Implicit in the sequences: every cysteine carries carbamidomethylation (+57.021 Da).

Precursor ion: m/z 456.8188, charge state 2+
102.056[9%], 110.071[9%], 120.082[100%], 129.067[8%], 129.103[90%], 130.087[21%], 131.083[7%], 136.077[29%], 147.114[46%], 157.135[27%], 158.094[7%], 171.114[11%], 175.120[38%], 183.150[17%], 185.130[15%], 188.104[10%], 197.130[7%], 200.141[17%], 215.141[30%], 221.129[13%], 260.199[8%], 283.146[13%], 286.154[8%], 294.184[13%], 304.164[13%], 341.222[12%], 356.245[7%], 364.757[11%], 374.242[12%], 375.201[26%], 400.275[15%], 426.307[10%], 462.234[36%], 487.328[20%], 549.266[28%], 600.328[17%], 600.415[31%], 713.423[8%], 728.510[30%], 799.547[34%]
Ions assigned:
ion	m/z
y1-H2O	129.103
y1-NH3	130.087
y1	147.114
a2	157.135
b2	185.130
y2	260.199
int. LLN	341.222
y6-NH3++	356.245
y6++	364.757
y3	374.242
y7++	400.275
b4	426.307
y4	487.328
y5	600.415
y6	728.510
y7	799.547
Hits:
1) IAKLLNIK | 99%
Modified residues: none | Intensity explained: 45% | Bonds covered: 7 of 7 | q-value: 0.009 | Measured neutral mass: 911.623 Da | Order taken from the database: none

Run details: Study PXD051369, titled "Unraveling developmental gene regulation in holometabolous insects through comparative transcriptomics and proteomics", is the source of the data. Sample source (organism): Bombyx mori. Sample details: material: whole animal; time: egg, freshly laid (white); stage: egg. Digestion enzyme: trypsin. The peptide ions were fragmented by HCD; the mass spectrometer was Orbitrap Exploris 480.